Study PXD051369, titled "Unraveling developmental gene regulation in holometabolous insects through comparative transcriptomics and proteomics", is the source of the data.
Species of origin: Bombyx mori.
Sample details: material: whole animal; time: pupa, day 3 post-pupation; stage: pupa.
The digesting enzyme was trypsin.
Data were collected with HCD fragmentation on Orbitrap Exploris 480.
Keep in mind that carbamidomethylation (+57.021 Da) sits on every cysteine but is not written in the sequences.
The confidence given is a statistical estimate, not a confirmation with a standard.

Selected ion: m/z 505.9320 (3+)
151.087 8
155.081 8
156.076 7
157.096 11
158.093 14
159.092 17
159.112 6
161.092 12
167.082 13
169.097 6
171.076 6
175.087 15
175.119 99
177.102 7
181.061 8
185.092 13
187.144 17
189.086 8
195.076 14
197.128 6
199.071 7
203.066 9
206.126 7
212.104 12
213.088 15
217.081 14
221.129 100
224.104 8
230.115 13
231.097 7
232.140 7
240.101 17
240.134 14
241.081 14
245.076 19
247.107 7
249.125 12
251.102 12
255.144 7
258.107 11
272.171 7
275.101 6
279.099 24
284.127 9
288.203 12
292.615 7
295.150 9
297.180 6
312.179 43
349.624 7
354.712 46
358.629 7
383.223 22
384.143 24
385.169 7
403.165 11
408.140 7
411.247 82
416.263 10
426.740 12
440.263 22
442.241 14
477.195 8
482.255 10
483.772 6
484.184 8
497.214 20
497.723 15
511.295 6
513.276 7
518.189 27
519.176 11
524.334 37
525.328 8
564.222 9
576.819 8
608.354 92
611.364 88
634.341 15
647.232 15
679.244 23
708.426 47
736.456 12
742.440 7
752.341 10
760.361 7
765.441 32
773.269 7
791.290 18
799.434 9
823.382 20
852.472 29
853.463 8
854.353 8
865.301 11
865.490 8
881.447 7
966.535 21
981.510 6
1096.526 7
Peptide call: TFDSVTEKPAPAPR 99%
Mods: none
Elemental formula: C67H106N18O22
Precursor error: +0.8 ppm
Explained intensity: 26%
Backbone bonds with an ion: 10 of 13
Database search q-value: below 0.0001
Protein: GB1/RHD3-type G domain-containing protein (A0A8R2DL24)
Location: 8-21
Order not fixed by the main ion series: T1-F2, S4-V5, P11-A12
Fragment annotation:
158.093 → y1-NH3
175.119 → y1
221.129 → a2
240.134 → internal-APA
249.125 → b2
255.144 → y2-NH3
272.171 → y2
440.263 → y4
483.772 → y9²⁺
511.295 → y5
576.819 → y11²⁺
608.354 → y6
634.341 → y12²⁺
736.456 → y7
865.490 → y8
966.535 → y9
Probable second peptide in the scan: QEYDESGPSIVHR/3 at m/z 506.24, with b2 258.107, y2 312.179, y3 411.247, y4 524.334, y5 611.364, y7 765.441, y8 852.472, y9 981.510